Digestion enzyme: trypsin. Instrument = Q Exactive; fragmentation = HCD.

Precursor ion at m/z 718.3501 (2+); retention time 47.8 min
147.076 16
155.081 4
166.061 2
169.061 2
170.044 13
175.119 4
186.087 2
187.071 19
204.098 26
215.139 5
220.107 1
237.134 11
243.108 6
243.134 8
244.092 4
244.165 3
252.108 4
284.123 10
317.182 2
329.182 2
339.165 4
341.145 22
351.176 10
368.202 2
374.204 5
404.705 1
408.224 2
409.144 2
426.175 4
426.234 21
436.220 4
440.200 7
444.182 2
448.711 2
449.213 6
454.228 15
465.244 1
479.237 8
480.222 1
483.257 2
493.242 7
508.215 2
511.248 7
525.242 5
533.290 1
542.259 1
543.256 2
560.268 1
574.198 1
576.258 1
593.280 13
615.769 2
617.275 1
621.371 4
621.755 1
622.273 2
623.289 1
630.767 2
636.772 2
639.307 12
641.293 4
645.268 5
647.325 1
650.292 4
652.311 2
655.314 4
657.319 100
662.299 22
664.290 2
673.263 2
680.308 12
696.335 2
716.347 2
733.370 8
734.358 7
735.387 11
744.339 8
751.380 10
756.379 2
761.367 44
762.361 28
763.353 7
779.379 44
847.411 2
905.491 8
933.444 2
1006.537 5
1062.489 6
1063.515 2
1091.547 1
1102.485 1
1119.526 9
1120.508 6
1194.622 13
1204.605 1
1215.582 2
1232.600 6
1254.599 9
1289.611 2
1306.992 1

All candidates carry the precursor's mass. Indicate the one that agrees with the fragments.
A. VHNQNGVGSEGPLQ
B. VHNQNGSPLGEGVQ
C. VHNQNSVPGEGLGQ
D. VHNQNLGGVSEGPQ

Answer: C (VHNQNSVPGEGLGQ).

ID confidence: near certain
Fragment annotation: y7 657.319; b7-18 761.367; b7 779.379; b7-17 762.361; y2 204.098; int(PGEG) 341.145; b6-18 662.299; y2-17 187.071; y1 147.076; int(PGEGL) 454.228; b5 593.280; y7-18 639.307; b6 680.308; b2 237.134; a7 751.380; b3 351.176; int(PGE) 284.123; b11 1119.526; b4 479.237; int(PGEGLG) 511.248; b10 1062.489; int(NQ) 243.108; b12 1232.600; y4 374.204; int(GEG) 244.092; int(PG) 155.081; int(HN) 252.108; int(NQNS) 444.182; y2-18 186.087; y3 317.182; b12-17 1215.582; b13 1289.611; b9 933.444; a6 652.311; y8 756.379; b5-17 576.258; y6 560.268; a12 1204.605; y6-18 542.259; b11-17 1102.485